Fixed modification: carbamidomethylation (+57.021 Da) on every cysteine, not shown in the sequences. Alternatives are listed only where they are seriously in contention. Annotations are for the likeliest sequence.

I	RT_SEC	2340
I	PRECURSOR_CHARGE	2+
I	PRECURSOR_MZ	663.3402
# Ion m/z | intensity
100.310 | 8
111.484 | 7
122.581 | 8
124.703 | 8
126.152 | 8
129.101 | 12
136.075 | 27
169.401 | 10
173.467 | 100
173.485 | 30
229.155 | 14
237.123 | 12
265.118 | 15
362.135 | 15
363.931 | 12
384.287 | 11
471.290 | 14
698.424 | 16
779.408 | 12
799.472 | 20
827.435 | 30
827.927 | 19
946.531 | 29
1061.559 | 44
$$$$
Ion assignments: [(471.29, "y4"), (698.42, "y6 +LN"), (799.47, "y7 +T"), (946.53, "y8 +F"), (1061.56, "y9 +D"), (265.12, "b2 +YT"), (129.10, "y1-18"), (362.14, "b3-18"), (237.12, "a2"), (136.08, "imm Y")]
Peptide: YTDFTLNVQPK 0.99
Chemical formula: C61H92N14O19
Theoretical neutral mass: 1324.6663 Da
Mass error: -0.4 ppm
Share of listed intensity explained: 42%
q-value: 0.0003
Organism: Schizosaccharomyces japonicus
Stretches of unproven order: Y1-T2, L6-N7, V8-K11

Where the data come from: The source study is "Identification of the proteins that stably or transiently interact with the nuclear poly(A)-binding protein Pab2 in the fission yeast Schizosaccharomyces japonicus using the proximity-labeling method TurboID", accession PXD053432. This one is from Schizosaccharomyces japonicus. Conditions of this sample: material: vegetative cells; genotype: Pab2-TurboID fusion; treatment: bait: Pab2-TurboID proximity labeling; extract: streptavidin enrichment of biotinylated proteins. Digestion of the proteins employed trypsin. Fragmentation by HCD; spectra measured on Orbitrap Fusion.